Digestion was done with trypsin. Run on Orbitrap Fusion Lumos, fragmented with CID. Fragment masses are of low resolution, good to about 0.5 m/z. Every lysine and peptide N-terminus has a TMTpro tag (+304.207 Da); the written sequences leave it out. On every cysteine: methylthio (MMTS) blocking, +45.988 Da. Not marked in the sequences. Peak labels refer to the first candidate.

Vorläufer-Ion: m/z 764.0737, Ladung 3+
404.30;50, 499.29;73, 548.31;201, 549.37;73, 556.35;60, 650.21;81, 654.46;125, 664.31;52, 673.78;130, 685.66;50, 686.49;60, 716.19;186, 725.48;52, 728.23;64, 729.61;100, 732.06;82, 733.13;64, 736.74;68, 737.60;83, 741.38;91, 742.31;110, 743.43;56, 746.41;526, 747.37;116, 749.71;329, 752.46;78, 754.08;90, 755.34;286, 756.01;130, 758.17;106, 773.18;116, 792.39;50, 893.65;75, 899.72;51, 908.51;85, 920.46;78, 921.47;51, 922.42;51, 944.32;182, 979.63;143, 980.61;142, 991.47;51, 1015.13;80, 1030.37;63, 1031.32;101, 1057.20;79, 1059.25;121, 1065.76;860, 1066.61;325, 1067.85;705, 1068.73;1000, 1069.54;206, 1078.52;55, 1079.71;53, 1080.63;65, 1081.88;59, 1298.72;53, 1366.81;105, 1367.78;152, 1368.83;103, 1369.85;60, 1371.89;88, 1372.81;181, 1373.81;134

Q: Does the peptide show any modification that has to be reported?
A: No, there is none to report.

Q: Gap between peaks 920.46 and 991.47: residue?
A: That is a gap of 71.01, so it matches alanine (A) (residue mass 71.04).

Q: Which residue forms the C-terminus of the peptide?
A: Arginine, symbol R.

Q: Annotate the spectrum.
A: 746.41 = y7, 920.46 = y9 +SS, 991.47 = y10 +A, 1078.52 = y11 +S, 654.46 = y13 2+ +QT, 893.65 = y17 2+, 944.32 = y18 2+ +T, 404.30 = b1 +V, 556.35 = b7 2+, 650.21 = b9 2+ +TS, 729.61 = b11 2+ +AS, 773.18 = b12 2+ +S, 908.51 = b15 2+ +PSS, 1015.13 = b17 2+ +VN, 741.38 = b4-NH3, 747.37 = y7 M+1, 921.47 = y9 M+1

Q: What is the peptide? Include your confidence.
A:
- VTPRPQQTSASSPSSVNSR - very high

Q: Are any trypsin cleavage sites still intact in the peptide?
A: No missed sites.

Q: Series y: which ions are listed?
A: y7, y9, y10, y11, y13, y17 and y18.